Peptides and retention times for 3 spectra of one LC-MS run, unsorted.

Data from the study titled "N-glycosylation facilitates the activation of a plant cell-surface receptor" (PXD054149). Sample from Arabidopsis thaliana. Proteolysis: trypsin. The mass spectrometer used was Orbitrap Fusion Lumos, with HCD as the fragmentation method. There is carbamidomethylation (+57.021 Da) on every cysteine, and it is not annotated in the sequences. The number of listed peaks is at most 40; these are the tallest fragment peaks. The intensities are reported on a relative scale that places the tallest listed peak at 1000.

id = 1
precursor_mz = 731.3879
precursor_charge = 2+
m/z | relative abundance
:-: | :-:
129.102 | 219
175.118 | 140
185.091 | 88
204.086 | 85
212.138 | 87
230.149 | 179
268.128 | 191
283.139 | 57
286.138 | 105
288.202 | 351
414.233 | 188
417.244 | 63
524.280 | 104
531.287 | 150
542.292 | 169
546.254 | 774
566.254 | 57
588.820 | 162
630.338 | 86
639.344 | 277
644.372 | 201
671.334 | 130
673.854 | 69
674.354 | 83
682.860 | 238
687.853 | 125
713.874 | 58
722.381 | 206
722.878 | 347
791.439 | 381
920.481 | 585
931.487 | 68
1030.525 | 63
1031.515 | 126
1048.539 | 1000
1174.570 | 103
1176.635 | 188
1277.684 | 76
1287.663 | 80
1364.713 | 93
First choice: PSTKQEFLNEIR
Confidence in the match: almost certain
Lower-ranked matches: none
Fragment annotation:
- 175.118: y1 +R
- 288.202: y2 +I
- 417.244: y3 +E
- 531.287: y4 +N
- 644.372: y5 +L
- 791.439: y6 +F
- 920.481: y7 +E
- 1048.539: y8 +Q
- 1176.635: y9 +K
- 588.820: y9++
- 1277.684: y10 +T
- 639.344: y10++
- 1364.713: y11 +S
- 682.860: y11++
- 185.091: b2 +PS
- 286.138: b3 +T
- 414.233: b4 +K
- 542.292: b5 +Q
- 671.334: b6 +E
- 931.487: b8 +FL
- 1174.570: b10 +NE
- 1287.663: b11 +I
- 1030.525: y8-H2O
- 1031.515: y8-NH3
- 630.338: y10-H2O++
- 673.854: y11-H2O++
- 268.128: b3-H2O
- 524.280: b5-H2O
- 722.381: parent-H2O++
- 722.878: parent-NH3++
- 212.138: int. TK-H2O
- 230.149: int. TK
- 674.354: y11-H2O++ isotope
Retention time: 30.4 min

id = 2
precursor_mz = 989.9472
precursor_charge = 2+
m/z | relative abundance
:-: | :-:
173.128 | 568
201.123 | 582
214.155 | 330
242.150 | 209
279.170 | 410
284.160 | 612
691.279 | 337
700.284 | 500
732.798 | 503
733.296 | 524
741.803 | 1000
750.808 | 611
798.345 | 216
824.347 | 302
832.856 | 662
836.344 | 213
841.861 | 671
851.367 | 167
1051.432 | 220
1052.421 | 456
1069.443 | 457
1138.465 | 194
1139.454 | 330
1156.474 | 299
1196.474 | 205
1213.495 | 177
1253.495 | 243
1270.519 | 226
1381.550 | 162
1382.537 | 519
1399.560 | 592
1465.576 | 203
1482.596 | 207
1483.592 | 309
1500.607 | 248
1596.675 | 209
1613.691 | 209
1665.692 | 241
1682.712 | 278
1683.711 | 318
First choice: QIEEHTDSESGGETLSIF
Confidence in the match: almost certain
Lower-ranked matches: none
Fragment annotation:
- 279.170: y2 +IF
- 242.150: b2 +QI
- 1069.443: b9
- 1156.474: b10 +S
- 1213.495: b11 +G
- 1270.519: b12 +G
- 1399.560: b13 +E
- 700.284: b13++
- 1500.607: b14 +T
- 750.808: b14++
- 1613.691: b15 +L
- 836.344: b7-NH3
- 1051.432: b9-H2O
- 1052.421: b9-NH3
- 1138.465: b10-H2O
- 1139.454: b10-NH3
- 1196.474: b11-NH3
- 1253.495: b12-NH3
- 1381.550: b13-H2O
- 1382.537: b13-NH3
- 691.279: b13-H2O++
- 1482.596: b14-H2O
- 1483.592: b14-NH3
- 741.803: b14-H2O++
- 1596.675: b15-NH3
- 798.345: b15-H2O++
- 1682.712: b16-H2O
- 1683.711: b16-NH3
- 841.861: b16-H2O++
- 214.155: a2
- 173.128: int. LS-CO
- 201.123: int. LS
Retention time: 47.2 min

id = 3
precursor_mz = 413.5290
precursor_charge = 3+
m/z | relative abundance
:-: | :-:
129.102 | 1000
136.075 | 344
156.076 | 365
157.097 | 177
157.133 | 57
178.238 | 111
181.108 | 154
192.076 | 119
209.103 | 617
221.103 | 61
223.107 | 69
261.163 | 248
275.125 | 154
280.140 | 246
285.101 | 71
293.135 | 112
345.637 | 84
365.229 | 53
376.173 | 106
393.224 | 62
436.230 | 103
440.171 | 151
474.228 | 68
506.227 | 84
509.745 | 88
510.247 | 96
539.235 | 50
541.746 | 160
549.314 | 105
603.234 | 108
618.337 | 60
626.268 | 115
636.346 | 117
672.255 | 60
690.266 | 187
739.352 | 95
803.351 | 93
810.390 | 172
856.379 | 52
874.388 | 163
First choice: GVAHALSYM[Oxidation]HH
Confidence in the match: almost certain
Lower-ranked matches: none
Fragment annotation:
- 156.076: y1 +H
- 293.135: y2 +H
- 440.171: y3 +M[Oxidation]
- 603.234: y4 +Y
- 690.266: y5 +S
- 345.637: y5++
- 803.351: y6 +L
- 874.388: y7 +A
- 506.227: y8++ +H
- 541.746: y9++ +A
- 157.097: b2 +GV
- 436.230: b5 +AHA
- 549.314: b6 +L
- 636.346: b7 +S
- 275.125: y2-H2O
- 376.173: y3-CH4SO
- 539.235: y4-CH4SO
- 626.268: y5-CH4SO
- 672.255: y5-H2O
- 739.352: y6-CH4SO
- 810.390: y7-CH4SO
- 856.379: y7-H2O
- 474.228: y8-CH4SO++
- 509.745: y9-CH4SO++
- 618.337: b7-H2O
- 129.102: a2
- 181.108: int. AH-CO
- 209.103: int. AH
- 280.140: int. AHA
- 285.101: int. M[Oxidation]H
- 393.224: int. AHAL
- 136.075: Y immonium
- 510.247: y9-CH4SO++ isotope
Retention time: 15.8 min